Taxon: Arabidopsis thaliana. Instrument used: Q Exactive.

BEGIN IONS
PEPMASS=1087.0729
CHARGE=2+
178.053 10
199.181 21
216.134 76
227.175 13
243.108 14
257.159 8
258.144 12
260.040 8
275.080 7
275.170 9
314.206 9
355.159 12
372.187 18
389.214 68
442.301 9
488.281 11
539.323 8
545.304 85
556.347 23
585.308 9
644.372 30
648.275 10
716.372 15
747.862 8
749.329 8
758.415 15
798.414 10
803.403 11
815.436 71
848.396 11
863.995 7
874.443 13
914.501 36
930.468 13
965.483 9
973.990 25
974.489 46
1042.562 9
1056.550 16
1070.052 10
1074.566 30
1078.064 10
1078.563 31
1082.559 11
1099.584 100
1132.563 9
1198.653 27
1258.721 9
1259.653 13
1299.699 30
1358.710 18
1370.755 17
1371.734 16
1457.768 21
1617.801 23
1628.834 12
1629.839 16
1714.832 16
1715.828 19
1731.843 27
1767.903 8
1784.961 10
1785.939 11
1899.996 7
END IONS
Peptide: LISKNC(cam)SATVGQVGNVGVNQK, probability 99%
Molecular formula: C90H157N29O31S; Share of listed intensity explained: 87%; Bonds covered: 18 of 20; Protein: Large ribosomal subunit protein uL2cz/uL2cy (rpl2-A, P56791); Position in protein: 181-201; Measured neutral mass: 2172.131 Da
Peaks accounted for: y2 (275.17) | y3 (389.21) | y4 (488.28) | y5 (545.30) | y6 (644.37) | y7 (758.42) | y8 (815.44) | y9 (914.50) | y10 (1042.56) | y11 (1099.58) | y12 (1198.65) | y13 (1299.70) | y15 (1457.77) | y16 (1617.80) | y17 (1731.84) | y18(2+) (930.47) | y19(2+) (973.99) | b2 (227.18) | b3 (314.21) | b4 (442.30) | b5 (556.35) | b6 (716.37) | b7 (803.40) | b8 (874.44) | b10 (1074.57) | b12 (1259.65) | b13 (1358.71) | b16 (1628.83) | y2-H2O (257.16) | y2-NH3 (258.14) | y3-NH3 (372.19) | y8-NH3 (798.41) | y11-NH3 (1082.56) | y17-NH3 (1714.83) | y19-NH3(2+) (965.48) | b5-NH3 (539.32) | b10-H2O (1056.55) | b18-NH3 (1767.90) | a2 (199.18) | prec-H2O(2+) (1078.06) | prec-NH3(2+) (1078.56) | internal SK (216.13) | internal NQ (243.11) | internal NC(cam) (275.08) | y19(2+) 13C (974.49) | b16 13C (1629.84) | y17-NH3 13C (1715.83)